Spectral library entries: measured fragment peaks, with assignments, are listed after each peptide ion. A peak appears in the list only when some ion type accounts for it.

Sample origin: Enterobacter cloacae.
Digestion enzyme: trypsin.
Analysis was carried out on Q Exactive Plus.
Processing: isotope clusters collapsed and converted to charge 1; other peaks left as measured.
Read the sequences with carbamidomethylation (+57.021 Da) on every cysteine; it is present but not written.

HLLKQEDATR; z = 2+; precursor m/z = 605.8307
84.045|0.13 = imm(E-18)
84.081|0.27 = imm(K-17)
86.097|0.11 = imm(L/I)
101.072|0.07 = imm(Q)
110.072|1.00 = imm(H)
175.120|0.37 = y1
223.156|0.52 = a2
251.151|0.89 = b2
346.224|0.22 = b3-18
347.203|0.23 = y3
364.237|0.10 = b3
597.323|0.15 = parent-17^2+
719.330|0.22 = y6
847.422|0.33 = y7
960.515|0.99 = y8
1073.595|0.16 = y9
Probability: 0.99

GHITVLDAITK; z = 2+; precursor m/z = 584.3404
129.103|0.07 = y1-18
130.086|0.03 = y1-17
147.113|0.06 = y1
167.093|0.17 = a2
183.114|0.01 = internal TV-18
185.165|0.04 = internal VL-28
195.088|1.00 = b2
201.124|0.02 = internal TV
213.160|0.03 = internal VL
215.140|0.02 = internal IT
223.156|0.08 = internal HI-28
230.151|0.03 = y2-18
248.162|0.16 = y2
251.151|0.23 = internal HI
280.178|0.02 = a3
290.163|0.03 = b3-18
300.156|0.02 = internal LDA
308.172|0.34 = b3
361.244|0.05 = y3
391.211|0.03 = b4-18
409.219|0.05 = b4
432.282|0.11 = y4
490.278|0.07 = b5-18
508.291|0.03 = b5
547.310|0.08 = y5
555.829|0.06 = y10^2+
621.377|0.03 = b6
660.395|0.11 = y6
736.401|0.05 = b7
759.463|0.10 = y7
789.424|0.02 = b8-18
807.440|0.13 = b8
860.511|0.65 = y8
920.525|0.04 = b9
955.580|0.02 = y9-18
973.595|0.51 = y9
Probability: 0.99

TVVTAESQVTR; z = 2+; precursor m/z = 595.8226
84.045|0.01 = imm(E-18)
101.071|0.05 = imm(Q)
145.097|0.02 = internal TA-28
171.149|0.02 = internal VV-28
173.093|0.03 = internal TA
173.129|1.00 = a2
175.119|0.07 = y1
183.113|0.05 = b2-18
199.144|0.01 = internal VV
201.124|0.81 = b2
228.135|0.01 = internal QV
276.167|0.05 = y2
300.192|0.09 = b3
302.137|0.01 = internal TAE
375.236|0.03 = y3
383.231|0.03 = b4-18
401.245|0.02 = b4
446.231|0.02 = y8^2+
454.268|0.02 = b5-18
503.295|0.03 = y4
590.326|0.26 = y5
701.358|0.01 = y6-18
719.370|0.29 = y6
772.399|0.01 = y7-18
790.405|0.49 = y7
873.441|0.05 = y8-18
891.454|0.93 = y8
972.513|0.08 = y9-18
990.522|0.82 = y9
Probability: 0.99

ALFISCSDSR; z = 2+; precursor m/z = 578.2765
86.097|0.32 = imm(L/I)
120.081|0.57 = imm(F)
157.134|0.35 = a2
175.119|0.04 = y1
185.129|0.33 = b2
201.124|0.02 = internal IS
233.165|0.29 = internal LF-28
248.071|0.02 = internal SC
261.160|0.08 = internal LF
262.151|0.26 = y2
332.197|0.23 = b3
348.192|0.02 = internal FIS
464.212|0.06 = y4
477.213|0.01 = y8-18^2+
624.242|0.13 = y5
693.260|0.03 = y6-18
694.250|0.02 = y6-17
711.274|1.00 = y6
806.351|0.02 = y7-18
824.357|0.46 = y7
971.425|0.40 = y8
Probability: 0.99

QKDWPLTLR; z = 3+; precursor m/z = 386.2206
84.045|0.10 = imm(Q-17)
84.082|0.17 = imm(K-17)
86.097|0.71 = imm(L/I)
88.040|0.02 = imm(D)
101.072|0.06 = a1
112.088|0.02 = imm(R-17)
158.093|0.07 = y1-17
159.092|0.35 = imm(W)
175.120|0.50 = y1
183.150|0.08 = internal PL-28
186.125|0.03 = y3-18^2+
187.145|0.09 = internal LT-28
197.128|0.02 = internal LT-18
211.146|0.03 = internal PL
215.140|0.06 = internal LT
239.151|0.03 = b2-18
240.134|0.08 = b2-17
270.634|0.04 = b4-18^2+
271.177|0.07 = y2-17
288.204|0.17 = y2
291.193|0.04 = y5-18^2+
300.198|0.05 = y5^2+
328.167|0.03 = b5^2+
355.161|0.12 = b3-17
389.252|1.00 = y3
484.324|0.09 = y4-18
502.336|0.49 = y4
540.259|0.07 = b4-18
541.242|0.20 = b4-17
558.267|0.02 = b4
581.378|0.03 = y5-18
599.391|0.31 = y5
637.309|0.10 = b5-18
638.297|0.06 = b5-17
785.468|0.02 = y6
Probability: 0.99